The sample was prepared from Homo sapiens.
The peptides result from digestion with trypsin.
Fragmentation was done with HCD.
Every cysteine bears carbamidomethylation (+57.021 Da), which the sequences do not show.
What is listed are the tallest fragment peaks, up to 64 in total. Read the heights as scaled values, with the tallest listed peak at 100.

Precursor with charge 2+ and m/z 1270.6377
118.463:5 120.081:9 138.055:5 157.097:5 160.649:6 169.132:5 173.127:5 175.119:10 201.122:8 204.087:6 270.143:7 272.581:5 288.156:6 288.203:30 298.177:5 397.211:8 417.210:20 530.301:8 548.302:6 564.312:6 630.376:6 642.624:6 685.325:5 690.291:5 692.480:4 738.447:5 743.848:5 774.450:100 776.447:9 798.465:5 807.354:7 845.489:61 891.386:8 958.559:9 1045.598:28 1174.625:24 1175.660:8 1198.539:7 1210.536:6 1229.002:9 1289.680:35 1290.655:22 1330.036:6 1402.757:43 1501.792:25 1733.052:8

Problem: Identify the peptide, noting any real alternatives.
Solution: SLSFLMDNMVIDESIAPLFEIR (very high)

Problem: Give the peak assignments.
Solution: F immonium at 120.081, a2 at 173.127, y1 at 175.119, b2 at 201.122, b3-H2O at 270.143, b3 at 288.156, y2 at 288.203, b4-H2O at 417.210, b5-H2O at 530.301, b5 at 548.302, y4 at 564.312, y6 at 774.450, y7 at 845.489, b8-NH3 at 891.386, y8 at 958.559, y9 at 1045.598, y10 at 1174.625, y11 at 1289.680, y12 at 1402.757

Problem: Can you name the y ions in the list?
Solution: y1, y2, y4, y6, y7, y8, y9, y10, y11 and y12.

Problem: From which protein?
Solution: Dynein axonemal heavy chain 17 (DNAH17, Q9UFH2), residues 881 to 902.

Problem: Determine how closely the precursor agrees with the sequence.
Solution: The deviation from the calculated m/z of 1270.6424 is -3.7 ppm.

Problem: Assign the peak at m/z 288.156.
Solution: Assignment for m/z 288.156: b3, i.e. the first 3 residues (SLS), charge 1+.